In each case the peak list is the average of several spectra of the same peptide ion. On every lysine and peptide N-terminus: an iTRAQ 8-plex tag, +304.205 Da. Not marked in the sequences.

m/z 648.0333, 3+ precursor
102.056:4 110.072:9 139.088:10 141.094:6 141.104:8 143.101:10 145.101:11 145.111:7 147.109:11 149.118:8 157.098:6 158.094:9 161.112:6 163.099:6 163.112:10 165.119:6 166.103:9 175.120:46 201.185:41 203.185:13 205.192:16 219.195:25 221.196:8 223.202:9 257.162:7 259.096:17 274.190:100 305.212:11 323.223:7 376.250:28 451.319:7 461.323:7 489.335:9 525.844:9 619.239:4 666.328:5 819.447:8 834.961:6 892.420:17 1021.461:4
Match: ALKEPENYDVR
Confidence in the match: 0.99
Molecular formula: C72[13C]14H140N22[15N]2O26
Bond coverage: 7 of 10
Source protein: NADPH-dependent aldehyde reductase YqhD (yqhD, Q46856)
Protein's organism: Escherichia coli
Order not fixed by the main ion series: P5-E6, N7-D9
Peak annotations:
274.190  y2
175.120  y1
376.250  b1
892.420  y7
305.212  whole tag
489.335  b2
158.094  y1-NH3
525.844  b4^2+
461.323  b3^2+
257.162  y2-NH3
834.961  b9^2+
666.328  y5
102.056  immonium E
1021.461  y8
619.239  internal PENYD

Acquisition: Organism: Escherichia coli. Tandem mass spectra were obtained by HCD.